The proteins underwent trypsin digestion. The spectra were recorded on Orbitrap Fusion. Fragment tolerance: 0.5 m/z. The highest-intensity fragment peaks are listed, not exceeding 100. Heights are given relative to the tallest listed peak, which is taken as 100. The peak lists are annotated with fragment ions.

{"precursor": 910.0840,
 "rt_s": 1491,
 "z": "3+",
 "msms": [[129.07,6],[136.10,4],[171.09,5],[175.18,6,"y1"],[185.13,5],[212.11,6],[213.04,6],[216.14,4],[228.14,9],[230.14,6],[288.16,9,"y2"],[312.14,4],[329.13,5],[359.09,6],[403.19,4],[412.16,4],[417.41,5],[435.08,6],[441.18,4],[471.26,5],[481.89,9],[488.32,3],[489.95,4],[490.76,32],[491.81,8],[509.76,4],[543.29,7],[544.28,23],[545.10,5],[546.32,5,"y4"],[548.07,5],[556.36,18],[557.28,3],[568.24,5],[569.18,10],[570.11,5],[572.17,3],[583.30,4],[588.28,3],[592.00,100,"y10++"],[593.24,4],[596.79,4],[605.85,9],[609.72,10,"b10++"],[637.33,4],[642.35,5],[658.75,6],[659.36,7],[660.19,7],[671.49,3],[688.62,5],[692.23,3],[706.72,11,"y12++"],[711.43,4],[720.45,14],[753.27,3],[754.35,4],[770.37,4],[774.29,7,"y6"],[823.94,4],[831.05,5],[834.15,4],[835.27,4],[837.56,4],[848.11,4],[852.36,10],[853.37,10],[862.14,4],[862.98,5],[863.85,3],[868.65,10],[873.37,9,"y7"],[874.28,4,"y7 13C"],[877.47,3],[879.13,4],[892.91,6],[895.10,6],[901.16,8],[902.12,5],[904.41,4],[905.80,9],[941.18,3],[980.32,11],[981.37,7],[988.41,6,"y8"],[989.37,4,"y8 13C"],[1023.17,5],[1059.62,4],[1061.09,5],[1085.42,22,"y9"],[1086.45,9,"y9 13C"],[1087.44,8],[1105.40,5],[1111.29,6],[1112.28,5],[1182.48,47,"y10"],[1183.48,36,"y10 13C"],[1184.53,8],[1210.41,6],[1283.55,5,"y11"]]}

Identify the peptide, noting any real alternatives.
1. M[+15.9949]C[+57.0215]QHSPSVQM[+15.9949]VQTPPDVDLEELR 95%

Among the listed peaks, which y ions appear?
y1, y2, y4, y6, y7, y8, y9, y10, y11 and y12.

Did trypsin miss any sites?
No, none.